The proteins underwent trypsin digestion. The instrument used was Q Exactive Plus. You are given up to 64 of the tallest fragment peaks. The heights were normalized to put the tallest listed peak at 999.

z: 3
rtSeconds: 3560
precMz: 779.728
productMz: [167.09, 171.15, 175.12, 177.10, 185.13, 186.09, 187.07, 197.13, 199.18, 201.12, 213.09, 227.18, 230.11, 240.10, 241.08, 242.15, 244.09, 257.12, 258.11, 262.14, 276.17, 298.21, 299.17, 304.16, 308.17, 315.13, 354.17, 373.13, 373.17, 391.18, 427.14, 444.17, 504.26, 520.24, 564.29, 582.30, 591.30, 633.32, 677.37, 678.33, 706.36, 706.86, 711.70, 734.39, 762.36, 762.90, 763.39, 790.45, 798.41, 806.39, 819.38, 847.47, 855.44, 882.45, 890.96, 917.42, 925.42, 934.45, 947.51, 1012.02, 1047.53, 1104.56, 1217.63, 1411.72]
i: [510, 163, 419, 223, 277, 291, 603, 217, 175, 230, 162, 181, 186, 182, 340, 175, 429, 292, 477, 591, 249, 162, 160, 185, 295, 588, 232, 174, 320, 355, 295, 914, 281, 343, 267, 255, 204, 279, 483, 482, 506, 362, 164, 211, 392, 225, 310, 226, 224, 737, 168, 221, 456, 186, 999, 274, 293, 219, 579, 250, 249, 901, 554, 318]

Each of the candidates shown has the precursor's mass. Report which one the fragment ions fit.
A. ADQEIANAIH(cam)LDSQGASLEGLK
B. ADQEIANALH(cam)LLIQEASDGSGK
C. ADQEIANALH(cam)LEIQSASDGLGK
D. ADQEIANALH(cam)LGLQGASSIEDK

Final answer: D, ADQEIANALH(cam)LGLQGASSIEDK.

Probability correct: 0.90
Explained peaks:
y2: 262.14
y3: 391.18
y4: 504.26
y5: 591.30
y6: 678.33
y8: 806.39
y9: 934.45
y10: 1047.53
y11: 1104.56
y12: 1217.63
y13: 1411.72
y13^2+: 706.36
y14^2+: 762.90
y15^2+: 798.41
y16^2+: 855.44
y17^2+: 890.96
y18^2+: 947.51
y19^2+: 1012.02
b2: 187.07
b3: 315.13
b4: 444.17
y3-H2O: 373.17
y9-NH3: 917.42
y17-NH3^2+: 882.45
b4-NH3: 427.14
internal-IA: 185.13
internal-AN: 186.09
internal-SI: 201.12
internal-QE-CO: 230.11
internal-QE-H2O: 240.10
internal-LQ: 242.15
internal-DQ: 244.09
internal-ANA: 257.12
internal-QE: 258.11
internal-IAN: 299.17
internal-LH(cam): 308.17
internal-DQE: 373.13